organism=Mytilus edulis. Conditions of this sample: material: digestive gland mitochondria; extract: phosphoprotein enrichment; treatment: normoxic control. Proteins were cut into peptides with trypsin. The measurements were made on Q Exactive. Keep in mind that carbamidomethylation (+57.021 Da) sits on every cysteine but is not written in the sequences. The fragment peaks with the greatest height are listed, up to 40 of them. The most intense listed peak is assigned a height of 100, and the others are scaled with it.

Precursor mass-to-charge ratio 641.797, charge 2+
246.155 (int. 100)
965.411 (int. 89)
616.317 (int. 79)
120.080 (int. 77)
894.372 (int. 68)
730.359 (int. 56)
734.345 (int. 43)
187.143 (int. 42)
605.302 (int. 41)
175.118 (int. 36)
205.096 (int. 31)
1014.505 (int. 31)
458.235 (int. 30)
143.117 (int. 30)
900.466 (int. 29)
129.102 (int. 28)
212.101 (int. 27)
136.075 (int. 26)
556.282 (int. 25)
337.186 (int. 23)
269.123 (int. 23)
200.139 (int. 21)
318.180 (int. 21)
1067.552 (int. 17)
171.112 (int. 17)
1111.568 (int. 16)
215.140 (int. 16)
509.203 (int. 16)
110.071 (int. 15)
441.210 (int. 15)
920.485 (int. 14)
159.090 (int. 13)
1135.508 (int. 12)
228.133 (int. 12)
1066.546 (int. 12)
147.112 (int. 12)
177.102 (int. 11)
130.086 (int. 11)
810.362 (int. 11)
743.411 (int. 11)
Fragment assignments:
* 175.118 = y1 +R
* 246.155 = y2 +A
* 458.235 = y4 +PD
* 605.302 = y5 +F
* 734.345 = y6 +E
* 894.372 = y7 +C
* 965.411 = y8 +A
* 1135.508 = y10 +GI
* 205.096 = b2 +FG
* 318.180 = b3 +I
* 441.210 = y4-17
* 177.102 = a2
* 143.117 = internal-GI-28
* 171.112 = internal-GI
* 120.080 = immonium F
Peptide: FGIACEFPDAR
Estimated confidence: firm
Molecular formula: C57H83N15O17S; Calculated mass: 1281.5812 Da; Explained intensity: 52%; Backbone bonds with an ion: 9 of 10; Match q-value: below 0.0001; Observed mass: 1281.579 Da